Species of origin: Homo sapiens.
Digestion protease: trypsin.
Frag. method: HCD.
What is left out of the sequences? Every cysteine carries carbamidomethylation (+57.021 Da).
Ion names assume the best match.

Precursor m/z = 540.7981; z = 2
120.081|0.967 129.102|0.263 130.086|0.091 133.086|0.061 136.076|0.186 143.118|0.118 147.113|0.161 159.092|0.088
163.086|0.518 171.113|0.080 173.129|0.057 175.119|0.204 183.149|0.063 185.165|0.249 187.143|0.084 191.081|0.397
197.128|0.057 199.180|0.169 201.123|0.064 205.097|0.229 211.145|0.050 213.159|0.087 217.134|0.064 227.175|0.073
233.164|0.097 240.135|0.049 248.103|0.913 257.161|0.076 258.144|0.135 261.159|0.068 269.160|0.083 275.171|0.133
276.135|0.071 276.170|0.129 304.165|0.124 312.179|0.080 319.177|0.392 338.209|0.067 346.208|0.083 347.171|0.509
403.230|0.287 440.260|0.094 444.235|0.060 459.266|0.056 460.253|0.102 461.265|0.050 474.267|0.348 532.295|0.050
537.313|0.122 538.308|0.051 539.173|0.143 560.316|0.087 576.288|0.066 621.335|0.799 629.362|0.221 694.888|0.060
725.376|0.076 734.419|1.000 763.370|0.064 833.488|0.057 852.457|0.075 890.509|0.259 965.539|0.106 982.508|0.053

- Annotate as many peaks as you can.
  y1 = 147.11 | y2 = 275.17 | y3 = 346.21 | y4 = 403.23 | y5 = 474.27 | y6 = 621.34 | y7 = 734.42 | y8 = 833.49 | y9 = 890.51 | b1 = 191.08 | b2 = 248.10 | b3 = 347.17 | b4 = 460.25 | y1-H2O = 129.10 | y1-NH3 = 130.09 | y2-H2O = 257.16 | y2-NH3 = 258.14 | a1 = 163.09 | a3 = 319.18 | VI-CO internal = 185.17 | VI internal = 213.16 | IF-CO internal = 233.16 | IF internal = 261.16 | FAG internal = 276.14 | imm F = 120.08

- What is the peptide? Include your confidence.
  (carb)-FGVIFAGAQK (0.90)

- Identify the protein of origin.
  Phosphoserine aminotransferase (PSAT1, Q9Y617), residues 191 to 200.

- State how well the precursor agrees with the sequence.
  Using the theoretical m/z of 540.7955, one obtains an error of +4.9 ppm.

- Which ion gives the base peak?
  The signal at m/z 734.419 corresponds to y7, namely the last 7 residues (IFAGAQK), charge 1+.